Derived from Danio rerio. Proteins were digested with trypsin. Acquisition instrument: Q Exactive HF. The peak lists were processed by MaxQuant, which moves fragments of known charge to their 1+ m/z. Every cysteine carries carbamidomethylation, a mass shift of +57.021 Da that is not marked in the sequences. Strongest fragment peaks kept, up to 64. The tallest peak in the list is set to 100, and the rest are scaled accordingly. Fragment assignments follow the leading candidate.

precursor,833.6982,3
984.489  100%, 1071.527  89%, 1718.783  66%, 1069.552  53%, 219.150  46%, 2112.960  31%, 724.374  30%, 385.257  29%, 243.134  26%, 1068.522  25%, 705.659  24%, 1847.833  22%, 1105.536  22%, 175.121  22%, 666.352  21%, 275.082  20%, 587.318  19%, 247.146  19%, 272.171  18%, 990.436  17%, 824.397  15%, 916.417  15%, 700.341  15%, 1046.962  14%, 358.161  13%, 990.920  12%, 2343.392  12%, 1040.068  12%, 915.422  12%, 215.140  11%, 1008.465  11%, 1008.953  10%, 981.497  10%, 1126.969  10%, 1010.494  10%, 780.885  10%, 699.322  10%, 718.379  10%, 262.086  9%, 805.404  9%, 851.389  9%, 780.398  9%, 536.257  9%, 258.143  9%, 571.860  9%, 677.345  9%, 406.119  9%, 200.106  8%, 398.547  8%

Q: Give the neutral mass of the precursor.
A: In daltons, 2498.073, from (m/z − 1.00728) × 3.

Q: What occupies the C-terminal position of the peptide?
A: Arginine (R).

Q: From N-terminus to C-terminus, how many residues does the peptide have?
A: Length: 21 residues.

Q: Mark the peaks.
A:
  175.121 y1
  219.150 a2
  247.146 b2
  262.086 int TC
  272.171 y2
  275.082 int CN
  385.257 y3
  536.257 y9^2
  587.318 y5
  724.374 y6
  851.389 y15-NH3^2
  915.422 y16-H2O^2
  984.489 y8
  1046.962 y18^2
  1071.527 y9
  1126.969 y19^2
  1718.783 y15
  1847.833 y16

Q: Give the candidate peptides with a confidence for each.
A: VFCNMETGETCVSPYHSDIPR [99%]

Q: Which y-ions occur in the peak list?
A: y1, y2, y3, y5, y6, y8, y9, y15, y16, y18 and y19.